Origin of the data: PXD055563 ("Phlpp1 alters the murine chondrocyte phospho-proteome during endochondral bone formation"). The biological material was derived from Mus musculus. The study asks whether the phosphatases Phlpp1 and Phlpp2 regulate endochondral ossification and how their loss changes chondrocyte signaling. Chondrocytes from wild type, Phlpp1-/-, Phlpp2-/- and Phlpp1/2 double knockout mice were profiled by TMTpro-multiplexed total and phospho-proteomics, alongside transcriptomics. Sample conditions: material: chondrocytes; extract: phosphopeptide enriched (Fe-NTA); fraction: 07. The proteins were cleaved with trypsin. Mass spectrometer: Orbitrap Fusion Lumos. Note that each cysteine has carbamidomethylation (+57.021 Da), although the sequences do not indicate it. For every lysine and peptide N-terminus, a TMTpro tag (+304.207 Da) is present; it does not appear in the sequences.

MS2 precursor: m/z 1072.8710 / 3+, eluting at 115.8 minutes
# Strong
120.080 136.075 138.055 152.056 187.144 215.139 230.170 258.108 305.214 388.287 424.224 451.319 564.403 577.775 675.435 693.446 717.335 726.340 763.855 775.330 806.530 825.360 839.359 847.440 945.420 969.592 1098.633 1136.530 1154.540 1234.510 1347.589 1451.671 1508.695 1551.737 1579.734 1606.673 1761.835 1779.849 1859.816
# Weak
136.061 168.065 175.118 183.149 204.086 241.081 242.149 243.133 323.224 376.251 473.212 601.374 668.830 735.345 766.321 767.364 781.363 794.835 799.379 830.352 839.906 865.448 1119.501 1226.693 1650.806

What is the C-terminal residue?
Residue: lysine (K).

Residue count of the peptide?
23 residues long.

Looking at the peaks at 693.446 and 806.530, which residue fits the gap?
The interval measures 113.084 and matches leucine or isoleucine (L/I), residue mass 113.084.

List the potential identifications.
1. ARS[Phospho]MDSSDLSDGAVTLQEYLELK: very strong

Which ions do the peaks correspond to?
mz,ion
136.08,Imm-Y
187.14,int. TL-CO
215.14,int. TL
242.15,int. LQ
243.13,int. LE
258.11,int. QE
305.21,tag ion
376.25,b1
424.22,b5-H3PO4^2
451.32,y1
473.21,b5^2
564.40,y2
601.37,b3-H3PO4
668.83,b10-H3PO4^2
675.44,y3-H2O
693.45,y3
726.34,b11-H3PO4^2
766.32,b11-H2O^2
775.33,b11^2
794.84,b12-H2O^2
806.53,y4
830.35,b13-H2O^2
839.36,b13^2
839.91,b14-H3PO4^2
847.44,b5-H3PO4
945.42,b5
969.59,y5
1098.63,y6
1136.53,b8-H3PO4
1226.69,y7
1234.51,b8
1347.59,b9
1451.67,b11-H3PO4
1508.70,b12-H3PO4
1579.73,b13-H3PO4
1606.67,b12
1779.85,b15-H3PO4
1859.82,b15-H2O

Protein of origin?
ARF GTPase-activating protein GIT1 (Git1, Q68FF6), residues 417 to 439.

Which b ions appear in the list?
b1, b5, b8, b9, b11, b12 and b13.

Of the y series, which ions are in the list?
y1, y2, y3, y4, y5, y6 and y7.

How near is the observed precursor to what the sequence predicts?
Taking 1072.8712 as the calculated m/z, the error equals -0.2 ppm.